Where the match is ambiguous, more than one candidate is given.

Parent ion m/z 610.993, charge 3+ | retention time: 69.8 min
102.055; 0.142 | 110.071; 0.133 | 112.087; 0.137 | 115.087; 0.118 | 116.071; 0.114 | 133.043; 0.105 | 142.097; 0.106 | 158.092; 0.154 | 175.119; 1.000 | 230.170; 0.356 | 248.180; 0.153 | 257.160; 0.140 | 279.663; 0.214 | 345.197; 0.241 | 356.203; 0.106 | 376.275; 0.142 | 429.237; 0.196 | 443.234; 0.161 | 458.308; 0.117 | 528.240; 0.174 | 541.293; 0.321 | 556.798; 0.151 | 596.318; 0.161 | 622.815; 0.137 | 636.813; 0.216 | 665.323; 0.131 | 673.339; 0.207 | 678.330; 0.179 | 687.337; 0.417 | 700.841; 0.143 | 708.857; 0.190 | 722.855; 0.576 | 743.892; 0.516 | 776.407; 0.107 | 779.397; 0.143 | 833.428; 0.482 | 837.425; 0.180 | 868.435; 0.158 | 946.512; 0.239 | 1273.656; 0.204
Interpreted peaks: 102.055 = immonium E; 112.087 = immonium R-NH3; 133.043 = immonium C(cam); 158.092 = y1-NH3; 175.119 = y1; 230.170 = cleaved tag; 257.160 = y2-NH3; 279.663 = b3^2; 345.197 = b1; 443.234 = b6^2; 458.308 = y4; 541.293 = b3-NH3; 556.798 = b9^2; 636.813 = b10^2; 678.330 = b11-H2O^2; 687.337 = b11^2; 722.855 = b12^2; 743.892 = y14^2; 776.407 = y7; 779.397 = b13^2; 833.428 = y8; 868.435 = b6-NH3; 946.512 = y9; 1273.656 = y12
Peptide call: (+229.16)-DGRPTELGGC(+57.02)TAIVR (99%)
Mods: a TMT 6/10/11-plex tag on the N-terminus and carbamidomethylation on C10 | Elemental formula: C73[13C]4H132N23[15N]O25S | Protein match: VIP36-like protein (Lman2l, P59481) | Protein positions: 190-204 | Taxon: Mus musculus | Stretches of unproven order: G2-R3, P4-E6

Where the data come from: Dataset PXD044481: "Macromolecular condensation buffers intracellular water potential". The sample derives from Mus musculus. Sample conditions: material: primary lung fibroblasts; tmt channels: control, hypoosmotic, hyperosmotic, low temperature, high temperature (duplicates) mixed in one run. The digestion used trypsin. Note that the data were acquired on Q Exactive with HCD fragmentation.